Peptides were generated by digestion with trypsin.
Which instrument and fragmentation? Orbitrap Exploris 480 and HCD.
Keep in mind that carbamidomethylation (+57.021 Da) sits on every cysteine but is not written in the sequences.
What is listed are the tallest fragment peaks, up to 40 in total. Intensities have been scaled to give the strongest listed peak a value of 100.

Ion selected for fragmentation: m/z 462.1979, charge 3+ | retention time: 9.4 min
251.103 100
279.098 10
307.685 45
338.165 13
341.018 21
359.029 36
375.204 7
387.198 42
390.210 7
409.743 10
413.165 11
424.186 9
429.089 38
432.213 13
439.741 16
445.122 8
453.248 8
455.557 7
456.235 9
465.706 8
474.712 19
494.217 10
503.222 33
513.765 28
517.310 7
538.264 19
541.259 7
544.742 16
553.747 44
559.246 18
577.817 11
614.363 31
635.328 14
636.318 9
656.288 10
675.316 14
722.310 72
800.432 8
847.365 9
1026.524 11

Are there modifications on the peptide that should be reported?
None.

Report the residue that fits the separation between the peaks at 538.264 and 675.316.
Measured gap 137.052 versus residue mass 137.059: a match to histidine (H).

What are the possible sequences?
{"DYTGTGDHYEAR": 0.99}

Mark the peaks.
y3 at 375.204, y4 at 538.264, y5 at 675.316, y5++ at 338.165, y7 at 847.365, y7++ at 424.186, y8++ at 474.712, y9++ at 503.222, y10++ at 553.747, b2 at 279.098, y8-H2O++ at 465.706, y9-H2O++ at 494.217, y10-H2O++ at 544.742, a2 at 251.103
Probably co-isolated: IDKPEADPDRVK, 3+, precursor 461.58. Ions: y4 at 517.310, y5 at 614.363, y7 at 800.432, y9 at 1026.524